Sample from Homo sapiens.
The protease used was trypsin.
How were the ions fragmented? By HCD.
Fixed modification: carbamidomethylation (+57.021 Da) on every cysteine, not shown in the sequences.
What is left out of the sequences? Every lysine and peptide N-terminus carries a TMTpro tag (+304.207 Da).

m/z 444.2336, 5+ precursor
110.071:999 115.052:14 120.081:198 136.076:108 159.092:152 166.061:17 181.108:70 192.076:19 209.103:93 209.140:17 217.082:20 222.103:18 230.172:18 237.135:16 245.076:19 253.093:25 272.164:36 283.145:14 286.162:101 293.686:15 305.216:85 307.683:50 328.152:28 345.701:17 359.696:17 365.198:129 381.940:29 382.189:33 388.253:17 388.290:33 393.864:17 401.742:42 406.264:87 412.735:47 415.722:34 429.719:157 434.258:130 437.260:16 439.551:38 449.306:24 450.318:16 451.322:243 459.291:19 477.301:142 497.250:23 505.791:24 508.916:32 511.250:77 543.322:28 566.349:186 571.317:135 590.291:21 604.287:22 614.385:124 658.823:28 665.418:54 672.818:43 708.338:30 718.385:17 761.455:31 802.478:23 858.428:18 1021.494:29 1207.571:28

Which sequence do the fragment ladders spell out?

In neutral form, the 5+ precursor at m/z 444.2336 has a mass of 2216.132 Da.

y ions: C-terminus first, starting mass water plus a proton (19.018):
y1 451.322: +432.304 = K(+304.21)
y2 566.349: +115.027 = D
y3 665.418: +99.069 = V
y4 802.478: +137.060 = H
Beyond the last y ion, up to the whole peptide (MH+): 1414.66 = a stretch of undetermined residues

Here is the b series, read from the N-terminus and starting from a proton (1.007):
b1 406.264: +405.257 = T with the terminal +304.21
b2 477.301: +71.037 = A
b ion 858.428: +381.127 = a stretch of undetermined residues
b ion 1021.494: +163.066 = Y
b ion 1207.571: +186.077 = W

From b 1207.571, y 802.478 and the neutral mass: 208.10 = a gap that could be A + H

So far the sequence reads TA(381.127 Da)YW(208.10 Da)HVDK, with masses in place of the unread parts.

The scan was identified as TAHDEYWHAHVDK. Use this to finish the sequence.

HDE accounts for the 381.127 gap (calc. 381.128).
HA accounts for the 208.10 gap (calc. 208.096).
The whole peptide comes to 2216.126 Da, against 2216.132 measured.

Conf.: 99%
Labelled peaks: 110.071 -> imm. H | 136.076 -> imm. Y | 159.092 -> imm. W | 181.108 -> AH-CO internal | 209.103 -> AH internal | 209.140 -> HV-CO internal | 217.082 -> DE-CO internal | 237.135 -> HV internal | 245.076 -> DE internal | 253.093 -> HD internal | 305.216 -> intact tag | 307.683 -> b3²⁺ | 365.198 -> b4²⁺ | 401.742 -> y4²⁺ | 406.264 -> b1 | 429.719 -> b5²⁺ | 437.260 -> y5²⁺ | 449.306 -> a2 | 451.322 -> y1 | 459.291 -> b2-H2O | 477.301 -> b2 | 505.791 -> y6²⁺ | 511.250 -> b6²⁺ | 566.349 -> y2 | 604.287 -> b7²⁺ | 665.418 -> y3 | 672.818 -> b8²⁺ | 708.338 -> b9²⁺ | 802.478 -> y4 | 858.428 -> b5 | 1021.494 -> b6 | 1207.571 -> b7